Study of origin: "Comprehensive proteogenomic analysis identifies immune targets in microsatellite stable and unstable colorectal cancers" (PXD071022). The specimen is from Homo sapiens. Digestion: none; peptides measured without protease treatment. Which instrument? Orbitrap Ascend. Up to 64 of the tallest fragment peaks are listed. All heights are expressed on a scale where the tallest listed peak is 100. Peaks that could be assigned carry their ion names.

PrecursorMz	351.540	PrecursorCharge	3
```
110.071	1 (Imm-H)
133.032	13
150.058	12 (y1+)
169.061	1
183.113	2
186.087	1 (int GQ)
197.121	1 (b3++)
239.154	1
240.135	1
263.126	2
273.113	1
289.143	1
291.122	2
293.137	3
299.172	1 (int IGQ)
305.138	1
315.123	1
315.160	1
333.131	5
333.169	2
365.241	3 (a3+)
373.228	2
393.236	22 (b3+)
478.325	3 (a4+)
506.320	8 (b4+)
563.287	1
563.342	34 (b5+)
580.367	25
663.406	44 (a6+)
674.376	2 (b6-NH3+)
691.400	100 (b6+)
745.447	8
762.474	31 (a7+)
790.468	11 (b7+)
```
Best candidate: RVHIGQVIM
How sure: 99%
Competing matches: -
Modified residues: none | Elemental formula: C46H81N15O11S | Theoretical neutral mass: 1051.5961 Da | Explained intensity: 79% | Order not fixed by the main ion series: R1-H3